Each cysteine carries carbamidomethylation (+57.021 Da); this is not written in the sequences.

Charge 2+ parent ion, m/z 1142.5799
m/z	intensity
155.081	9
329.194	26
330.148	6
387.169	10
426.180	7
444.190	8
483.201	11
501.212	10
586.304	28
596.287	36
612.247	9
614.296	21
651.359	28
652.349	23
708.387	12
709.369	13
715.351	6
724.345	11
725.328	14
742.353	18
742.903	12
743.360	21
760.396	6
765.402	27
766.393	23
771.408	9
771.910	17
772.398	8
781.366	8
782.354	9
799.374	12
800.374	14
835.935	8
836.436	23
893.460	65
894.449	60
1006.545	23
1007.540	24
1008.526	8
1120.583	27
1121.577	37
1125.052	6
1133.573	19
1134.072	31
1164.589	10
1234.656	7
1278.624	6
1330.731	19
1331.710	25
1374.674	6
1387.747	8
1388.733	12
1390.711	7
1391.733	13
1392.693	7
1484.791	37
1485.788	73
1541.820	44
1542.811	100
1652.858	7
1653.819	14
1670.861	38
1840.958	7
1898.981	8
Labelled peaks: 1542.811: y17+ | 1485.788: y16+ | 893.460: y10+ | 1670.861: y18+ | 1121.577: y12+ | 596.287: b7-H2O+ | 1134.072: precursor-NH3++ | 651.359: y6+ | 586.304: a7+ | 765.402: y8+ | 329.194: y3+ | 1331.710: y14+ | 1007.540: y11+ M+1 | 836.436: y9+ | 1006.545: y11+ | 614.296: b7+ | 1133.573: precursor-H2O++ | 742.353: b8+ | 771.910: y17++ | 1653.819: y18-NH3+ | 725.328: b8-NH3+ | 1388.733: y15+ | 708.387: y7+ | 799.374: b9+ | 724.345: b8-H2O+ | 483.201: b6-H2O+ | 501.212: b6+ | 387.169: b4+ | 782.354: b9-NH3+ | 155.081: b2+ | 781.366: b9-H2O+ | 835.935: y18++ | 444.190: b5+ | 1234.656: y13+ | 426.180: b5-H2O+ | 1840.958: y20+ | 1278.624: b14+ | 330.148: int. PMT | 1374.674: b15-NH3+
Best hit: GPMTGGIQGPGPIN[Deamidated]IGAGGPPQGPR, probability 0.99
Modifications: deamidation on N14 | Chemical formula: C98H158N30O31S | Calculated monoisotopic mass: 2283.1430 Da | Precursor mass error: +1.0 ppm | Share of listed intensity explained: 68% | Protein: Cleavage stimulation factor subunit 2 tau variant (CSTF2T, Q9H0L4) | Taxon: Homo sapiens | Observed mass: 2283.145 Da | Order not fixed by the main ion series: G1-P2, M3-T4, P20-Q22, G23-R25

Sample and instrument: The biological material was derived from Homo sapiens. Digestion was done with trypsin. The technique used to fragment the peptides was HCD.